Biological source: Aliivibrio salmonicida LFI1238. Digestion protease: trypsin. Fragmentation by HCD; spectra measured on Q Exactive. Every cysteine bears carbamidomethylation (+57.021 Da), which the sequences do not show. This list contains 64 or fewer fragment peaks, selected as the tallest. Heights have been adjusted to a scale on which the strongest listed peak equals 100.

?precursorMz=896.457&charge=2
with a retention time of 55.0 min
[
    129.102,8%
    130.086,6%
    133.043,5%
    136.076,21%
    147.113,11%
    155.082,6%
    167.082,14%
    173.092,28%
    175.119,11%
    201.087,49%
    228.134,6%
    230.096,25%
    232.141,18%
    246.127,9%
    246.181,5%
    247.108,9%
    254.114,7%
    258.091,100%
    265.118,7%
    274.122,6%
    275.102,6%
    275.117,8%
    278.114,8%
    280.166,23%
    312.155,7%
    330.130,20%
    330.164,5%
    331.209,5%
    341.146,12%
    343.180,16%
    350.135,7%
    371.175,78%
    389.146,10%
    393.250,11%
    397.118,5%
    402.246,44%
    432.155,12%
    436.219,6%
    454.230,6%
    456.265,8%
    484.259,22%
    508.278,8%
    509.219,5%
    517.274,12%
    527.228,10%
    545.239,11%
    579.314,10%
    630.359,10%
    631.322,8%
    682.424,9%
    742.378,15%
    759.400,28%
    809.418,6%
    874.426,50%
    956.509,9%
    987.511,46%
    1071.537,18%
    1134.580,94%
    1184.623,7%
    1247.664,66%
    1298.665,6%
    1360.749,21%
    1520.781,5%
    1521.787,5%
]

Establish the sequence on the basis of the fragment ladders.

From precursor m/z 896.457 and charge 2+, the neutral mass comes to 1790.899 Da.

The y ladder begins at 19.018 (water plus a proton) and is read from the C-terminus:
y1 175.119: +156.101 = R
y2 232.141: +57.022 = G
y3 331.209: +99.068 = V
y4 402.246: +71.037 = A
y5 517.274: +115.028 = D
y6 630.359: +113.085 = L/I
y7 759.400: +129.041 = E
y8 874.426: +115.026 = D
y9 987.511: +113.085 = L/I
y10 1134.580: +147.069 = F
y11 1247.664: +113.084 = L/I
y12 1360.749: +113.085 = L/I
y13 1520.781: +160.032 = C(+57.02)
Last y ion to MH+: 271.13 = maybe D + R; order not shown

b ions in order from the N-terminus, measured from a proton (1.007):
b ion 432.155: +431.148 = an open gap
b ion 545.239: +113.084 = L/I

Reading, N- to C-terminus: <271.13>CLLFLDELDAVGR (unresolved stretches are given as masses). L = Leu or Ile.

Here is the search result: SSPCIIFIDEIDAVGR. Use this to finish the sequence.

- SSP: calculated 271.117, observed 271.13
Whole peptide: calculated 1790.887 Da, measured 1790.899.

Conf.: 90%
Explained peaks: 133.043 imm C(cam), 175.119 y1+, 228.134 internal AVG, 230.096 internal PC-CO, 232.141 y2+, 246.127 internal CI-CO, 254.114 b3-H2O+, 258.091 internal PC, 274.122 internal CI, 331.209 y3+, 371.175 internal PCI, 402.246 y4+, 432.155 b4+, 484.259 internal PCII, 517.274 y5+, 527.228 b5-H2O+, 545.239 b5+, 630.359 y6+, 742.378 y7-NH3+, 759.400 y7+, 809.418 y14++, 874.426 y8+, 987.511 y9+, 1134.580 y10+, 1247.664 y11+, 1360.749 y12+, 1520.781 y13+, 1521.787 y13+ isotope